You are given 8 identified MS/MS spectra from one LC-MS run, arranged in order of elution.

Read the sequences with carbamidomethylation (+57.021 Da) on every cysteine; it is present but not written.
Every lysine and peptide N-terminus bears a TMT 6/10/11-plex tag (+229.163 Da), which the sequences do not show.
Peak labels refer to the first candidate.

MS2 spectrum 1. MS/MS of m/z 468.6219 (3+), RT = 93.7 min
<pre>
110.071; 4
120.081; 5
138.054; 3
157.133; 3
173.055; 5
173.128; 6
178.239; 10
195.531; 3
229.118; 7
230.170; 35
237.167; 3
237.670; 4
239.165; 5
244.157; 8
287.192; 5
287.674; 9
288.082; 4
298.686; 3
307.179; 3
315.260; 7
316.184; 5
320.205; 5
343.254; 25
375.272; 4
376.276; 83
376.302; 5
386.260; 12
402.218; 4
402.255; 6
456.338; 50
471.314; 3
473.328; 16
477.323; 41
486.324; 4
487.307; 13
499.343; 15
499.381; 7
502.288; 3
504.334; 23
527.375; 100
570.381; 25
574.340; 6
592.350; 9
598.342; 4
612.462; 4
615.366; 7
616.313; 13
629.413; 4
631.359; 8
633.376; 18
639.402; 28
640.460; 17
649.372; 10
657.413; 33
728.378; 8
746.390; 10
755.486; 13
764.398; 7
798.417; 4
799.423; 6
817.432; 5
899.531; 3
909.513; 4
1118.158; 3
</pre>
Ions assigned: y1 376.276; y2 477.323; y2^2 239.165; y3 592.350; y4 649.372; y5 764.398; b1 343.254; b2 456.338; b3 527.375; b4 640.460; b5 755.486; y3-18 574.340; y3-18^2 287.674; y4-18 631.359; y4-18^2 316.184; y5-18 746.390; a1 315.260; a3 499.381; a4 612.462; int. DG 173.055; int. LD 229.118; int. DGD 288.082; cleaved tag 230.170
Top candidate: IIALDGDTK 0.99

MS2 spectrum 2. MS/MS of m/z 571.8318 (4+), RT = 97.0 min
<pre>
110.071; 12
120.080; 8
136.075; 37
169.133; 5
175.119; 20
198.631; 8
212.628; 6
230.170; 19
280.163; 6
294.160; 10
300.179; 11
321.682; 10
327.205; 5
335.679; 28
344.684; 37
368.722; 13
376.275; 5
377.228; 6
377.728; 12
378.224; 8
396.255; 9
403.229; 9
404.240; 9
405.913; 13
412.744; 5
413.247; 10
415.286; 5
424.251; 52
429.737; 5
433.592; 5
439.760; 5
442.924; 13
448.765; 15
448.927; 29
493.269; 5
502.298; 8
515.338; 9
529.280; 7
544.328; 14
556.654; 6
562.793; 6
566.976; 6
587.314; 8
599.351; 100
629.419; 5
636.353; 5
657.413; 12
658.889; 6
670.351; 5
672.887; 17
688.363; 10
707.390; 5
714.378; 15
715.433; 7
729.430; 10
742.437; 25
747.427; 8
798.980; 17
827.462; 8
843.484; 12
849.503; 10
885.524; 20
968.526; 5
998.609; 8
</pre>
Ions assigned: y1 175.119; y3 403.229; y4 502.298; y5 599.351; y5^2 300.179; y6 714.378; y7 827.462; y11^2 742.437; y12^2 798.980; y13^2 849.503; b2 424.251; b2^2 212.628; b3 587.314; b3^2 294.160; b4 688.363; b4^2 344.684; b6^2 429.737; b7^3 405.913; b8^2 672.887; b8^3 448.927; b9^2 729.430; b11^2 843.484; b4-18 670.351; b4-18^2 335.679; a2 396.255; int. GK 415.286; int. GKE 544.328; int. TIGK 629.419; int. IGKE 657.413; Imm-H 110.071; Imm-Y 136.075; cleaved tag 230.170
Top candidate: GHYTIGKEIIDPVLDR 0.99

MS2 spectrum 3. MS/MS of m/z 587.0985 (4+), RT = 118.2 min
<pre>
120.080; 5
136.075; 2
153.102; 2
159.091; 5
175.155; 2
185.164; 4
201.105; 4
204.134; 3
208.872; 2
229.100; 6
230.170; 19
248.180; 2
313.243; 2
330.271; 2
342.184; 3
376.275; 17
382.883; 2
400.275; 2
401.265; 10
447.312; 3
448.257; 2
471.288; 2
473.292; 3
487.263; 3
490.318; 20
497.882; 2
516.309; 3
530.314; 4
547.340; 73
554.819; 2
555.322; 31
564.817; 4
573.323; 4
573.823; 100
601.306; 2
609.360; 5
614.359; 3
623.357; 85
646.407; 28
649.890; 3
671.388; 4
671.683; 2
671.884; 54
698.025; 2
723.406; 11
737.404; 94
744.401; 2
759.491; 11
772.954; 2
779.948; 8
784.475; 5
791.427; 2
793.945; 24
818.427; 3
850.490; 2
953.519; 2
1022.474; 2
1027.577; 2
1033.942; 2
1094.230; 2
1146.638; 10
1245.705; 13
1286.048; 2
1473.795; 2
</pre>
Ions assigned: y1 376.275; y2 490.318; y3 547.340; y4 646.407; y5 759.491; b3^2 401.265; b5^2 516.309; b6 1146.638; b6^2 573.823; b7 1245.705; b7^2 623.357; b8^2 671.884; b9 1473.795; b9^2 737.404; b10^2 793.945; b11^2 850.490; y2-17 473.292; y3-17 530.314; b6-18^2 564.817; int. PM-28 201.105; int. PM 229.100; int. PMI 342.184; cleaved tag 230.170
Top candidate: VKDTEDVPMILVGNK 0.99

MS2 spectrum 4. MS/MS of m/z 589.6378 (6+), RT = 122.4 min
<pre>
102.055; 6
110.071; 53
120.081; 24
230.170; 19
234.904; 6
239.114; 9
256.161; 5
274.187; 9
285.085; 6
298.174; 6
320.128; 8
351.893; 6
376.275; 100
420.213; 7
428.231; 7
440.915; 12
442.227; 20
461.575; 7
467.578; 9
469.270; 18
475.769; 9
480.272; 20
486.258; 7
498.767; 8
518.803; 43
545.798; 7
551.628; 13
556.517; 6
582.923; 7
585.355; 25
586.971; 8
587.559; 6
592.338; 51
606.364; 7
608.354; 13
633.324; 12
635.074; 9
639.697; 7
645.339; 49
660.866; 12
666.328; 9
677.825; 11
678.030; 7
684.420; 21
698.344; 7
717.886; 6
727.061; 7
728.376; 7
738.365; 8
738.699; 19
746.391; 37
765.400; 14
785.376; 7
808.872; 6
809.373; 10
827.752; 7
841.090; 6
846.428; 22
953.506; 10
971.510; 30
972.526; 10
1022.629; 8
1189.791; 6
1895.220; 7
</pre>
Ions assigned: y5^2 469.270; y6^2 518.803; y7^2 592.338; y8^2 660.866; y8^3 440.915; y9^2 717.886; y13^3 639.697; y14^3 678.030; y15^3 727.061; y16^3 765.400; y19^3 846.428; b5 645.339; b6 746.391; b7^2 442.227; b8^2 498.767; b12^2 677.825; b14^2 808.872; b19^3 738.365; b6-18 728.376; int. TH 239.114; Imm-E 102.055; Imm-H 110.071; Imm-F 120.081; cleaved tag 230.170; b19^3 13C 738.699; b14^2 13C 809.373
Top candidate: ATAGDTHLGGEDFDNRLVNHFVEEFKR 0.99

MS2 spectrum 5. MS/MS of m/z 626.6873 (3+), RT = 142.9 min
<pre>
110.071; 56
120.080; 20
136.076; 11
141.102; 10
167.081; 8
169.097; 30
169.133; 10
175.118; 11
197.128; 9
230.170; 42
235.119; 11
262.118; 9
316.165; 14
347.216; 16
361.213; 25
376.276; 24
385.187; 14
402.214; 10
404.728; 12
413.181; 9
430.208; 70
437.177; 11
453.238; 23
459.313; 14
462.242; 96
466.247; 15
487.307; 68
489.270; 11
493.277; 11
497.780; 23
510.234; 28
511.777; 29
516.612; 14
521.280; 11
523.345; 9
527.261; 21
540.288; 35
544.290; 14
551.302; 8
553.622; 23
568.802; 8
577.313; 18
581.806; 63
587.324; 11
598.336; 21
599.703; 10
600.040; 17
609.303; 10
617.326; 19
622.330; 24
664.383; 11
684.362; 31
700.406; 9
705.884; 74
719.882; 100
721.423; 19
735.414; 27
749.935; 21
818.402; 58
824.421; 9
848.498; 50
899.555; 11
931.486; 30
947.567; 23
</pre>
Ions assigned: y1 175.118; y4 521.280; y5 622.330; y6 735.414; y7 848.498; y8 947.567; b2 489.270; b3 617.326; b5 818.402; b6 931.486; Imm-F 120.080; cleaved tag 230.170
Top candidate: CVQSNIVLLTQAFR 0.99

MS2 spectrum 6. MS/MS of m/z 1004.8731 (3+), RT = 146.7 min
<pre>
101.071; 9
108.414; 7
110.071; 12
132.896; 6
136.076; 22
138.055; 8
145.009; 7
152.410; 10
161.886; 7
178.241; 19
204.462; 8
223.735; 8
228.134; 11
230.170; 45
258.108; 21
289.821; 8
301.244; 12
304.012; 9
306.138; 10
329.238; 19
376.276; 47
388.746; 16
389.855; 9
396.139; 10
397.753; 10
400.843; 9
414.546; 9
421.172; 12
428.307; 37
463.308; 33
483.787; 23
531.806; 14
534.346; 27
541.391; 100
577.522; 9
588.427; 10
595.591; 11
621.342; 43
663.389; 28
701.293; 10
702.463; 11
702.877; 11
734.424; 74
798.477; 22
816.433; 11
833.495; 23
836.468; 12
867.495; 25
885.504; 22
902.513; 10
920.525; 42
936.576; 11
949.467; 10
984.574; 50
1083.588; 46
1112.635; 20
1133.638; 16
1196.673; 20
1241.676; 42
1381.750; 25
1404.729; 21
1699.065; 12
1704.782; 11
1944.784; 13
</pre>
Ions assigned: y1 376.276; y2 463.308; y3 534.346; y4 663.389; y5 734.424; y6 833.495; y7 920.525; y8 1083.588; y9 1196.673; y11 1381.750; b1 329.238; b2 428.307; b3 541.391; b5 798.477; b6 885.504; b7 984.574; b8 1112.635; b9 1241.676; b10 1404.729; y7-18 902.513; b6-18 867.495; a1 301.244; int. VQ 228.134; int. QE 258.108; int. QEY 421.172; int. PCSVQE 701.293; Imm-Q 101.071; Imm-Y 136.076; cleaved tag 230.170
Top candidate: VVLPCSVQEYQVGQLYSVAEASK 0.99

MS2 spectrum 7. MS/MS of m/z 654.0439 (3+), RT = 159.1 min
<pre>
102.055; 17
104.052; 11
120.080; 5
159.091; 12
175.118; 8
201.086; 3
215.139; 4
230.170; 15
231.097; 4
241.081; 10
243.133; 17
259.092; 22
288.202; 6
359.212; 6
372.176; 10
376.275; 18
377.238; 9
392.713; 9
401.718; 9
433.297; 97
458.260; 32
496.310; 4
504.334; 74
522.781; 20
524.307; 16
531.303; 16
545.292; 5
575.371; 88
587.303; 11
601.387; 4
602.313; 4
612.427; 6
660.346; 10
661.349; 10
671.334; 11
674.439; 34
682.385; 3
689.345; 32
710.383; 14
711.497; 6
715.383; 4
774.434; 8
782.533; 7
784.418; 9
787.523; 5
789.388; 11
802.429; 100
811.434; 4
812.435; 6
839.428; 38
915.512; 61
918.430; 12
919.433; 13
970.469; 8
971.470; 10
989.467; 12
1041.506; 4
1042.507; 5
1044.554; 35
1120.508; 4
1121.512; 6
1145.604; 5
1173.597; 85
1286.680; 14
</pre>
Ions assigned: y1 376.275; y2 433.297; y3 504.334; y4 575.371; y5 674.439; y6 787.523; b1 359.212; b2 545.292; b3 602.313; b4 689.345; b5 802.429; b6 915.512; b7 1044.554; b8 1173.597; b9 1286.680; b4-18 671.334; b5-18 784.418; a4 661.349; a5 774.434; a8 1145.604; int. LE-28 215.139; int. EE-28 231.097; int. EE-18 241.081; int. LE 243.133; int. EE 259.092; int. LEE 372.176; Imm-E 102.055; Imm-W 159.091; cleaved tag 230.170
Top candidate: EWGSLLEELVAAGK 0.99

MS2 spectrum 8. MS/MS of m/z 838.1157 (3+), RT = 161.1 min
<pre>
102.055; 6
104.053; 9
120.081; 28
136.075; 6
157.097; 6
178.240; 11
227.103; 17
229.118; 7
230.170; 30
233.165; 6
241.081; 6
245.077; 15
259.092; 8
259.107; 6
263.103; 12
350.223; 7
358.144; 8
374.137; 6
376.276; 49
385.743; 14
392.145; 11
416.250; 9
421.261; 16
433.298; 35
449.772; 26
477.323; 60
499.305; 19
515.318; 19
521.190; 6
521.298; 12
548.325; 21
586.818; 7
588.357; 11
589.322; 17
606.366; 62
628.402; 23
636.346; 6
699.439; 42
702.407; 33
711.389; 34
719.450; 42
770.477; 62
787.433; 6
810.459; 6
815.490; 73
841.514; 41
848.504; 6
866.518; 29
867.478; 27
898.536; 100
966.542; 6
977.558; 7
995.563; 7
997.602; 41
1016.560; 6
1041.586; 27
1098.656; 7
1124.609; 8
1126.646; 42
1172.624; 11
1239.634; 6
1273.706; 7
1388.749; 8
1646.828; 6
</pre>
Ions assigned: y1 376.276; y2 477.323; y3 606.366; y4 719.450; y5 866.518; y6 995.563; y7 1124.609; y8 1239.634; b1 416.250; b2 515.318; b3 628.402; b4 699.439; b5 770.477; b6 841.514; b7 898.536; b8 997.602; b9 1126.646; b10 1273.706; b11 1388.749; b13 1646.828; y3-18 588.357; y5-18 848.504; y6-18 977.558; a9 1098.656; int. GV 157.097; int. VE 229.118; int. EE-18 241.081; int. DE 245.077; int. EE 259.092; int. FD 263.103; int. EFD-18 374.137; int. EFD 392.145; int. EFDE 521.190; Imm-E 102.055; Imm-F 120.081; cleaved tag 230.170
Top candidate: WVLAAAGVEFDEEFLETK 0.99

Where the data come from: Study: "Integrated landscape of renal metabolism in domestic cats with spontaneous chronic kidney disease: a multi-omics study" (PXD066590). The sample was obtained from Felis catus. Proteins were cut into peptides with trypsin. Analysis was carried out on Orbitrap Fusion Lumos.